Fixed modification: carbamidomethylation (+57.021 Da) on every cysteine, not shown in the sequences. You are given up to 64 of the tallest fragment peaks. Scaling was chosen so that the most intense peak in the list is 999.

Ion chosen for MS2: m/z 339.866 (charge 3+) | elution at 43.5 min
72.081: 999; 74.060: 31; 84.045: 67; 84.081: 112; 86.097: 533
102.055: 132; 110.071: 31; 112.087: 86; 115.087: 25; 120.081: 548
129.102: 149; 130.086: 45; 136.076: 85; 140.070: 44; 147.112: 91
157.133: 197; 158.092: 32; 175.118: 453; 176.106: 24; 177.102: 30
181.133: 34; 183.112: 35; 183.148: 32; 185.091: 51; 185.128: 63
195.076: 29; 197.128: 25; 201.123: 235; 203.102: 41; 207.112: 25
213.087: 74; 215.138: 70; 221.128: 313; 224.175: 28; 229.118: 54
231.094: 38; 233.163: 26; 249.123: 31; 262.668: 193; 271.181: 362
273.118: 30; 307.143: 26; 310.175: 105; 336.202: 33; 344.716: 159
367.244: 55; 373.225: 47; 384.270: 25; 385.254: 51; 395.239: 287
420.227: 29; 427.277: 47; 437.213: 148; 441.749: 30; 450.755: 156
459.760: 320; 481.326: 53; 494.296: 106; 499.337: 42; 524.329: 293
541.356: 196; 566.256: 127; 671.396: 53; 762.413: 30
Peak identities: 175.118 (y1 +R) | 541.356 (y4 +PLR) | 271.181 (y4++) | 344.716 (y5++ +F) | 395.239 (y6++ +T) | 459.760 (y7++ +E) | 229.118 (b2 +VE) | 158.092 (y1-NH3) | 427.277 (y3-NH3) | 524.329 (y4-NH3) | 262.668 (y4-NH3++) | 671.396 (y5-NH3) | 336.202 (y5-NH3++) | 450.755 (y7-H2O++) | 201.123 (a2) | 221.128 (int TF-CO) | 249.123 (int TF) | 367.244 (int PLR) | 72.081 (imm(V)) | 74.060 (imm(T)) | 84.045 (imm(E-H2O)) | 86.097 (imm(L/I)) | 102.055 (imm(E)) | 112.087 (imm(R-NH3)) | 120.081 (imm(F))
Shortlist: {"VETFPLRR": "very high"}
Modified residues: none | Elemental formula: C46H76N14O12 | Explained intensity: 72% | Cleavages seen: 5 of 7 | Measured neutral mass: 1016.576 Da

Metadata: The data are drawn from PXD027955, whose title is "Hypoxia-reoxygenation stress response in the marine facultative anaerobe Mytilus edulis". The sample analysed here came from Mytilus edulis. The sample: material: digestive gland mitochondria; extract: phosphoprotein enrichment; treatment: normoxic control. Proteins were digested with trypsin. Measured on Q Exactive.